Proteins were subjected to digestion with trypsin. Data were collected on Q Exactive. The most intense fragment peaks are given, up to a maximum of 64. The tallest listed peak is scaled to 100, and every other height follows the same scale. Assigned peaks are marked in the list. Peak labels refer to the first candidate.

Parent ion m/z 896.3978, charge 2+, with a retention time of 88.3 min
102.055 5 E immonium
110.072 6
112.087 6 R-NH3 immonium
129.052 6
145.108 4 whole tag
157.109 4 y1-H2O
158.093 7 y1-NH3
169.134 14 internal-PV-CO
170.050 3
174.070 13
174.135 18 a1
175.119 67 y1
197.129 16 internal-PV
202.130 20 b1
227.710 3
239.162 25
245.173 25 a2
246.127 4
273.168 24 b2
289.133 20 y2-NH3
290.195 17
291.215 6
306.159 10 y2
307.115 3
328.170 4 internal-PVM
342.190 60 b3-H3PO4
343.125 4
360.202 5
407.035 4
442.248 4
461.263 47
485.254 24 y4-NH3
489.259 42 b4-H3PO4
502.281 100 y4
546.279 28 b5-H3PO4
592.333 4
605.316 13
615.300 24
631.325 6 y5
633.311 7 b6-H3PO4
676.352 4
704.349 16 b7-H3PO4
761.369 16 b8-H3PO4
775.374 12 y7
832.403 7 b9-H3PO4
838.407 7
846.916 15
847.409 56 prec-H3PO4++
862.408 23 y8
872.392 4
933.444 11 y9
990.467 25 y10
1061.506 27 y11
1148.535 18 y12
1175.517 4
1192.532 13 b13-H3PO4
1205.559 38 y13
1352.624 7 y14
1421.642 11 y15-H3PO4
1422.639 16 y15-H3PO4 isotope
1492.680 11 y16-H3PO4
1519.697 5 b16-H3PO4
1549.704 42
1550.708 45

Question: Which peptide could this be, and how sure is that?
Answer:
#1 [+144.1021]-GAS[+79.9663]FGSAGASGSEPVMR (prob. 99%)

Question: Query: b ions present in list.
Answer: b1 and b2.

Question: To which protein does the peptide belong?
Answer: Stonin-2 (Ston2, Q8BZ60), residues 757 to 773.

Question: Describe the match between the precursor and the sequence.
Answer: Calculation gives m/z 896.3963, hence an error of +1.7 ppm.